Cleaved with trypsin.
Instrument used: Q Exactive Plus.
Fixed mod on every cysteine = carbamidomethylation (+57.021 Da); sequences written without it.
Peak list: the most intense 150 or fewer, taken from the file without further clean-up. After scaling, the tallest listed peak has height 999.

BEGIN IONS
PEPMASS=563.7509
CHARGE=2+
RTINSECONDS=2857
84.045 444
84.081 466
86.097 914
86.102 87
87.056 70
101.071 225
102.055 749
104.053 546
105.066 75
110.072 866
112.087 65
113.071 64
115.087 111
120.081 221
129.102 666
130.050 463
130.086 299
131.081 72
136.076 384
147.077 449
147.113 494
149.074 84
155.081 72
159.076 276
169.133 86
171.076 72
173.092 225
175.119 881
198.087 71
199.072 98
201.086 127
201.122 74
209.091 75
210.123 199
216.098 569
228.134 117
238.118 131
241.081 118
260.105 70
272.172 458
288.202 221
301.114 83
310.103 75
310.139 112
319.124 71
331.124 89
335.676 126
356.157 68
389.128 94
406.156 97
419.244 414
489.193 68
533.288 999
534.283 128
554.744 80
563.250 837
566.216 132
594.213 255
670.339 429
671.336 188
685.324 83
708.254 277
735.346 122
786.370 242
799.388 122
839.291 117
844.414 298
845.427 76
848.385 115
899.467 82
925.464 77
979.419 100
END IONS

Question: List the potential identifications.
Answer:
- [Gln->pyro-Glu]-QSEEHNMLR (0.99)

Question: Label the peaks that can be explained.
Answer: 175.119 -> y1 | 288.202 -> y2 | 419.244 -> y3 | 533.288 -> y4 | 670.339 -> y5 | 335.676 -> y5²⁺ | 799.388 -> y6 | 199.072 -> b2 | 594.213 -> b5 | 708.254 -> b6 | 839.291 -> b7 | 310.103 -> b3-H2O | 84.045 -> a1 | 171.076 -> a2 | 566.216 -> a5 | 554.744 -> prec-H2O²⁺ | 86.097 -> imm L/I | 87.056 -> imm N | 101.071 -> imm Q | 102.055 -> imm E | 104.053 -> imm M | 110.072 -> imm H | 112.087 -> imm R-NH3

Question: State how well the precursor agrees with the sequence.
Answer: We calculate m/z 563.7509, so the error is -0.1 ppm.

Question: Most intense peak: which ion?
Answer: Ion y4 is the peak at m/z 533.288: the last 4 residues (NMLR), charge 1+.

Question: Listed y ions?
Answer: y1, y2, y3, y4, y5 and y6.